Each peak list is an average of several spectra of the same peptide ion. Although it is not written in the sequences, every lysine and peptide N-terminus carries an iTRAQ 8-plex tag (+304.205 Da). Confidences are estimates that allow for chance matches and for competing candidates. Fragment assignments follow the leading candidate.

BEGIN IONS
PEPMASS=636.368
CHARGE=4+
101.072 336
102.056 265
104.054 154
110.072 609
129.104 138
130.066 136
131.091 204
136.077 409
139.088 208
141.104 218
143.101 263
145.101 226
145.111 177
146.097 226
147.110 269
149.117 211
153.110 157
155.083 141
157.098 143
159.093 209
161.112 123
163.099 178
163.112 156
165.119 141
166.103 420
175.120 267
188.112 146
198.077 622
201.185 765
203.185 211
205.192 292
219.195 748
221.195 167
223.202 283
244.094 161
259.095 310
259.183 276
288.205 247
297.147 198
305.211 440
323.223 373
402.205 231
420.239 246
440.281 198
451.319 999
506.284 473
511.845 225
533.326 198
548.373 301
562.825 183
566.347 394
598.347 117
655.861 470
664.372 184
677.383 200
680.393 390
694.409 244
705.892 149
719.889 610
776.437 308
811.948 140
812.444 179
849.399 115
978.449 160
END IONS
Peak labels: 451.319 (y1), 566.347 (y2), 694.409 (y3), 420.239 (b1), 533.326 (b2), 680.393 (b3), 506.284 (b6++), 562.825 (b7++), 598.347 (b8++), 655.861 (b9++), 719.889 (b10++), 776.437 (b11++), 811.948 (b12++), 677.383 (y3-NH3), 101.072 (imm Q), 110.072 (imm H), 305.211 (tag ion), 812.444 (b12++ isotope)
ID: DLFPPHIADQLALLQDK
Chance of being right: 99%
Alternative assignments: n/a
Mods: only the fixed ones
Chemical formula: C103[13C]14H188N28[15N]2O32
Source protein: Probable protein kinase UbiB (ubiB, P0A6A0)
Protein's organism: Escherichia coli
Order taken from the database: P4-H6

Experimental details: Organism of origin: Escherichia coli. Fragmentation | HCD.